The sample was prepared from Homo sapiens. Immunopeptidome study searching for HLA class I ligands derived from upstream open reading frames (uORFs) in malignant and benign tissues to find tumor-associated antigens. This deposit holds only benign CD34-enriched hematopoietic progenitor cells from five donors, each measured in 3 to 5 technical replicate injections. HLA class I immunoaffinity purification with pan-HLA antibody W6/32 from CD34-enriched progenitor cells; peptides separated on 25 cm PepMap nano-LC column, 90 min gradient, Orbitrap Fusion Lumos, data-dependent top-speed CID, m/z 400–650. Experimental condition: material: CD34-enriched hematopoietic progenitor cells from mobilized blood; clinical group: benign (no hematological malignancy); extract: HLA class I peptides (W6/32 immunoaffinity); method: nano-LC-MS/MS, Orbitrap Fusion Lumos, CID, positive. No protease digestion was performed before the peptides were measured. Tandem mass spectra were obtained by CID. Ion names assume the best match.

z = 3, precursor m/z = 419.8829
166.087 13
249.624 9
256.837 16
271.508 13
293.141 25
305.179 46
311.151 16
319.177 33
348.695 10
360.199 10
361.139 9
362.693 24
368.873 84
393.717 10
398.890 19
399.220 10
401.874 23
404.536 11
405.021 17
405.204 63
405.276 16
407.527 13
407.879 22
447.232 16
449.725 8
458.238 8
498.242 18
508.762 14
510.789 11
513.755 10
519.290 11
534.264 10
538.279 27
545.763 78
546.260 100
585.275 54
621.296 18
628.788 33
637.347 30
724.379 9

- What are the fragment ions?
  {"360.20": "y3", "447.23": "y4", "534.26": "y5", "621.30": "y6", "311.15": "y6²⁺", "538.28": "b4", "637.35": "b5", "319.18": "b5²⁺", "724.38": "b6", "362.69": "b6²⁺", "449.73": "b8²⁺", "513.76": "b9²⁺"}

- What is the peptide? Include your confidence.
  SRFFVSSSQGR
Confidence in the match: very strong, 99%